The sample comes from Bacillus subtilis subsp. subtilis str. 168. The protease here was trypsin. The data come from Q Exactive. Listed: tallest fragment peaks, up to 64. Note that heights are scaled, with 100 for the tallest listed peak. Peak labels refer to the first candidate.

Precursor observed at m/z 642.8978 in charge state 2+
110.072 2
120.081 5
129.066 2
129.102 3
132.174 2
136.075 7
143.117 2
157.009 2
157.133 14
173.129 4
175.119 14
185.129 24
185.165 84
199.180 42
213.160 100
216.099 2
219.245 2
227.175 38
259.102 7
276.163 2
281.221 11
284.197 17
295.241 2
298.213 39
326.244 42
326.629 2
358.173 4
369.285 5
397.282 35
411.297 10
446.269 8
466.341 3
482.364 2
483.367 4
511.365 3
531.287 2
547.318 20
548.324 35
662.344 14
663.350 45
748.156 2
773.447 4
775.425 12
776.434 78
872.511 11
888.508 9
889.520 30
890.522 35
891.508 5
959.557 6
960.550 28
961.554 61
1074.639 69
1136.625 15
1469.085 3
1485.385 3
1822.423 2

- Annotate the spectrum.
  175.12: y1 +R; 276.16: y2 +T; 446.27: y4 +GL; 547.32: y5 +T; 662.34: y6 +D; 775.43: y7 +I; 888.51: y8 +L; 959.56: y9 +A; 213.16: b2 +VL; 326.24: b3 +L; 397.28: b4 +A; 185.17: a2; 369.29: a4; 298.21: LLA internal; 411.30: LLAL internal

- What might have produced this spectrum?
  #1 VLLALIDTGLTR	99%

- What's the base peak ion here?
  The m/z 213.160 peak is b2, meaning the first 2 residues (VL), charge 1+.